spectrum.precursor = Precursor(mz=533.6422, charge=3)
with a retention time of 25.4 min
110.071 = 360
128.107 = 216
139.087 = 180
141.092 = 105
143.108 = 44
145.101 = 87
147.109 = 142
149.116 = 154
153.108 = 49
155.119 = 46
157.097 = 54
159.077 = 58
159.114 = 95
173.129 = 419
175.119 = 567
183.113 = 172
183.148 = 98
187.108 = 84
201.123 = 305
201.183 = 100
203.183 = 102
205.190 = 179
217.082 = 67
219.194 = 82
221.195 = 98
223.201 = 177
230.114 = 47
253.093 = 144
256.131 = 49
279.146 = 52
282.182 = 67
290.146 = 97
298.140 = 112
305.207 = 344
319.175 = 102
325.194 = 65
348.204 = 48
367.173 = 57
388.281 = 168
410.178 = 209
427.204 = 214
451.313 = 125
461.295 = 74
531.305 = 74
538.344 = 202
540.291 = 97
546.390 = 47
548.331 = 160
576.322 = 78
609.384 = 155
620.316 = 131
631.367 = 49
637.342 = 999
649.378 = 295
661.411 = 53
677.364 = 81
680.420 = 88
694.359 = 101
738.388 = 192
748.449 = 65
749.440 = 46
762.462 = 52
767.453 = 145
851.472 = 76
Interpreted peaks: 110.071 = imm. H; 173.129 = a_2; 175.119 = y_1; 183.113 = b_2-H2O; 201.123 = b_2; 217.082 = internal TD; 253.093 = internal HD; 290.146 = y_2; 298.140 = b_3-H2O; 319.175 = y_5²⁺; 348.204 = internal PIH; 410.178 = y_3-NH3; 427.204 = y_3; 540.291 = y_4; 546.390 = internal K(itraq8)L; 548.331 = internal DK(itraq8); 620.316 = y_5-NH3; 637.342 = y_5; 649.378 = internal TDK(itraq8); 738.388 = y_6; 748.449 = b_4; 762.462 = internal TDK(itraq8)L; 851.472 = y_7
Candidate peptides: {"VTDK(itraq8)LTPIHDR": 0.99}
PTMs: an iTRAQ 8-plex tag on K4
Error: -2.9 ppm
Explained intensity: 54%
Bond coverage: 8 of 10
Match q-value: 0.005
Measured neutral mass: 1597.905 Da

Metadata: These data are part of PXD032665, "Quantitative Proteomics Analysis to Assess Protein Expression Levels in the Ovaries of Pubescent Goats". The sample comes from Capra hircus. The peptides come from proteins digested with trypsin. Acquired on Q Exactive HF.